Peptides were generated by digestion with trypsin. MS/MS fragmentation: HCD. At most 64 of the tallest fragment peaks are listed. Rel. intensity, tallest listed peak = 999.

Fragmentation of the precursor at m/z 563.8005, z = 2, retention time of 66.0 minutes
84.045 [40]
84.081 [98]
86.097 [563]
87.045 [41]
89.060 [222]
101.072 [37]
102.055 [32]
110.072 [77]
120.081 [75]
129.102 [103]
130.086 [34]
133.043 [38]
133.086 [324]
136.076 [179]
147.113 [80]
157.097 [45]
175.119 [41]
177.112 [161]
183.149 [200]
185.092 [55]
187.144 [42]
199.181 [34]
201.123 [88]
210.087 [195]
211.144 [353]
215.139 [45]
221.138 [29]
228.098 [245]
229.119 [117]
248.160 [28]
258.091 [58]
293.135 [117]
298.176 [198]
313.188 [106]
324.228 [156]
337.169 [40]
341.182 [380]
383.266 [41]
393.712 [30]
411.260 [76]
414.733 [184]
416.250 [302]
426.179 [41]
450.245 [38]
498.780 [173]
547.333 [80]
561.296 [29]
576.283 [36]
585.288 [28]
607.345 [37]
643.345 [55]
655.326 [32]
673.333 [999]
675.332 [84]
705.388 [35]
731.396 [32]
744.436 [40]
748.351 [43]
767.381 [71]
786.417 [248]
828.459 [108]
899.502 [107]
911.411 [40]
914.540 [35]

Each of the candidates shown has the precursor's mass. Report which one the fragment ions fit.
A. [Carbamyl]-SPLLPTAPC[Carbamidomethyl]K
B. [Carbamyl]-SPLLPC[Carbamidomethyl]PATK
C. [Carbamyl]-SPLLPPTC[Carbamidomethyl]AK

The answer is B, [Carbamyl]-SPLLPC[Carbamidomethyl]PATK.

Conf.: 99%
Annotated peaks:
immonium K-NH3	84.081
immonium L/I	86.097
y1-H2O	129.102
y1-NH3	130.086
immonium C(cam)	133.043
y1	147.113
internal PL-CO	183.149
b2-H2O	210.087
internal PL	211.144
b2	228.098
y2	248.160
internal PC[Carbamidomethyl]	258.091
a3	313.188
internal PLL	324.228
y6++	337.169
b3	341.182
y7++	393.712
y4	416.250
internal PC[Carbamidomethyl]PA	426.179
y9++	498.780
y5	576.283
y6-H2O	655.326
y6	673.333
y7	786.417
y8	899.502